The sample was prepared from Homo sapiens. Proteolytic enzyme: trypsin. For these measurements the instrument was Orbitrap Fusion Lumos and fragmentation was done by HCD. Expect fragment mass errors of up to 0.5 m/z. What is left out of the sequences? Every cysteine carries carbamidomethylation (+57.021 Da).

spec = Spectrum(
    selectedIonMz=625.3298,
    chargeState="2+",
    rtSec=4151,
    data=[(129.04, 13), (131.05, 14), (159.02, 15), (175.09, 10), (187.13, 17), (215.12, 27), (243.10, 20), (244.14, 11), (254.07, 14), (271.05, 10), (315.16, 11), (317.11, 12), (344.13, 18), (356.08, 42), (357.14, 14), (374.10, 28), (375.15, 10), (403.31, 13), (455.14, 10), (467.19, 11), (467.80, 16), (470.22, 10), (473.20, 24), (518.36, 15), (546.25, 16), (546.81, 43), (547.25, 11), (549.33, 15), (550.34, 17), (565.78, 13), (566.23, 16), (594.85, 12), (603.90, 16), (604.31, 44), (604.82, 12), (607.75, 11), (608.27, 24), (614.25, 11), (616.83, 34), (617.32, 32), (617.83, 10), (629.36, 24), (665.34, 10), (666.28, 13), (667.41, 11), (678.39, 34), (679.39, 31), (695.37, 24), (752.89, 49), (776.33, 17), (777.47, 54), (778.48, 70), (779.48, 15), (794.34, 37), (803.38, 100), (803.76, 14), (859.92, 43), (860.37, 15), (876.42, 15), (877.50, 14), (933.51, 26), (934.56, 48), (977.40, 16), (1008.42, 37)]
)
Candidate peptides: {"(+43.01)-DGTGVVEFVRK": "60%"}
Neutral mass: 1248.645 Da
Peaks accounted for: 129.04 is y1-18, 131.05 is a1, 159.02 is b1, 317.11 is b3, 356.08 is b4-18, 357.14 is b4-18+i, 374.10 is b4, 375.15 is b4+i, 455.14 is b5-18, 473.20 is b5, 546.81 is y10(2+), 549.33 is y4, 678.39 is y5, 777.47 is y6, 876.42 is y7, 933.51 is y8